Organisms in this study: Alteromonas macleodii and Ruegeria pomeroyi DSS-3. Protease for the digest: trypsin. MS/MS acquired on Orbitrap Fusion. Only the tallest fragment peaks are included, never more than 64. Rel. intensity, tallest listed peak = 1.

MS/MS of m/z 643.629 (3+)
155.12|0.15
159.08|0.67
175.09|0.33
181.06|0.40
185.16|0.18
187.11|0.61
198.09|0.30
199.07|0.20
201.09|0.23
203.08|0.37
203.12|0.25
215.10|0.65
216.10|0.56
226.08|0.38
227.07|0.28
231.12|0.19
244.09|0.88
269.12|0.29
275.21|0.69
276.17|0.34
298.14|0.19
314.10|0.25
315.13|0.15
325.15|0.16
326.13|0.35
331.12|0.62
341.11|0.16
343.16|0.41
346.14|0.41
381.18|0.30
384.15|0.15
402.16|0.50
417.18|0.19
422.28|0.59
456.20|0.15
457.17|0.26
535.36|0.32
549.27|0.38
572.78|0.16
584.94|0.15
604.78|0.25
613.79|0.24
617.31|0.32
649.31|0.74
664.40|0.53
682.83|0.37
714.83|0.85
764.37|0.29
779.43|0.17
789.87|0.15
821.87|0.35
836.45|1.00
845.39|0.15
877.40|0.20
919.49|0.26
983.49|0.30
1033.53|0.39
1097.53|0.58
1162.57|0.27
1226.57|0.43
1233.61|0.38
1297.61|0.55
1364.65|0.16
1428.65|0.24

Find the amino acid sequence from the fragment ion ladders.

From precursor m/z 643.629 and charge 3+, the neutral mass comes to 1927.865 Da.

y ladder, read from the C-terminal end, beginning with water plus a proton (19.018):
y2 275.21: +256.19 = perhaps K + K
y3 422.28: +147.07 = F
y4 535.36: +113.08 = L/I
y5 664.40: +129.04 = E
y6 779.43: +115.03 = D
y7 836.45: +57.02 = G
y8 983.49: +147.04 = M(+15.99)
y9 1097.53: +114.04 = N
y10 1226.57: +129.04 = E
y11 1297.61: +71.04 = A
y12 1428.65: +131.04 = M
Final y -> MH+: 500.22 = an open gap

The b series goes from the N-terminus, and its starting value is a proton (1.007):
b2 159.08: +158.07 = tentatively A + S, or G + T, order unknown
b4 402.16: +243.08 = tentatively D + Q, or E + N, order unknown

Between the cleavages of b 402.16 and y 1428.65, by the precursor mass: 99.07 = V

Sequence with mass gaps: [gap 158.07][gap 243.08]VMAENM(+15.99)GDELF[gap 256.19]. Read L as L or I.

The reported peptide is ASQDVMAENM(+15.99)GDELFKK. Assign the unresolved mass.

AS accounts for the 158.07 gap (calc. 158.069).
QD accounts for the 243.08 gap (calc. 243.086).
KK accounts for the 256.19 gap (calc. 256.190).
Its calculated mass is 1927.866 Da, and the precursor gives 1927.865.

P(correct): 0.99
Assigned peaks:
b2 159.08
internal MA-CO 175.09
internal DV-CO 187.11
internal SQ-H2O 198.09
internal AE 201.09
internal MA 203.08
internal VM-CO 203.12
internal DV 215.10
internal SQ 216.10
internal VM 231.12
internal QD 244.09
b3-H2O 269.12
y2 275.21
internal FK 276.17
internal AEN 315.13
internal SQD 331.12
internal QDV 343.16
internal DVM 346.14
b4-H2O 384.15
b4 402.16
internal DVMA 417.18
y3 422.28
y4 535.36
y9++ 549.27
y10-H2O++ 604.78
y10++ 613.79
y11-CH4SO++ 617.31
y11++ 649.31
y5 664.40
y12-CH4SO++ 682.83
y12++ 714.83
y13++ 764.37
y6 779.43
y14-CH4SO++ 789.87
y14++ 821.87
y7 836.45
y15-NH3++ 877.40
y8-CH4SO 919.49
y8 983.49
y9-CH4SO 1033.53
y9 1097.53
y10-CH4SO 1162.57
y10 1226.57
y11-CH4SO 1233.61
y11 1297.61
y12-CH4SO 1364.65
y12 1428.65